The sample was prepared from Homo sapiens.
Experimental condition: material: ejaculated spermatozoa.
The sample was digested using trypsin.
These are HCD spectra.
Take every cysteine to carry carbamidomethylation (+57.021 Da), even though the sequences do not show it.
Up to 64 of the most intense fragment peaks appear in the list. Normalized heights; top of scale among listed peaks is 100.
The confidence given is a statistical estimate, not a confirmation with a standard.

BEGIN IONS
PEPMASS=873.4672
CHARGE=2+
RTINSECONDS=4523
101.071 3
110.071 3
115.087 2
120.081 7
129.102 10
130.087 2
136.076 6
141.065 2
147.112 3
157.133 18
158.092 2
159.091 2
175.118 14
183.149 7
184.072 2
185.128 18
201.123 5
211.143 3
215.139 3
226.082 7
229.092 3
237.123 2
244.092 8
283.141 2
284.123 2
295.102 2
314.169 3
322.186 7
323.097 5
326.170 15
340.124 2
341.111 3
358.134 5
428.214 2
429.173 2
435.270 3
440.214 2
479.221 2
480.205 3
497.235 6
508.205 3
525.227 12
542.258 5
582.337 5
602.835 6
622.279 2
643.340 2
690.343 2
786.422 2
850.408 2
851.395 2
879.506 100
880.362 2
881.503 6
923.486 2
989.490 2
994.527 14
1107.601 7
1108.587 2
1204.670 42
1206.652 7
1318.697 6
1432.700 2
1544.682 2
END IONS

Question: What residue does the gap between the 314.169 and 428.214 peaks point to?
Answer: The spacing of 114.045 matches asparagine (N), whose residue mass is 114.043.

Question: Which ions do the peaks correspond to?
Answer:
175.12,y1
322.19,y2
435.27,y3
582.34,y4
879.51,y7
994.53,y8
1107.60,y9
1204.67,y10
602.84,y10²⁺
1318.70,y11
185.13,b2
314.17,b3
428.21,b4
542.26,b5
158.09,y1-NH3
525.23,b5-NH3
622.28,b6-NH3
157.13,a2
183.15,internal PL-CO
201.12,internal SL
211.14,internal PL
226.08,internal EN-H2O
229.09,internal NN
244.09,internal EN
326.17,internal PLD
340.12,internal ENN-H2O
358.13,internal ENN
440.21,internal NPLD
120.08,imm(F)

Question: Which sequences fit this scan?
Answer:
  AIENNPLDPSLFLFR, probability 99%

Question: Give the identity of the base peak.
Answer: The ion at m/z 879.506 is y7, corresponding to the last 7 residues (PSLFLFR), charge 1+.

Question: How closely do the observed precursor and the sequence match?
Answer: From the calculated m/z, 873.4647, an error of +2.9 ppm follows.

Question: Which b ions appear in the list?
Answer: b2, b3, b4 and b5.

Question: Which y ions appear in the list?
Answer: y1, y2, y3, y4, y7, y8, y9, y10 and y11.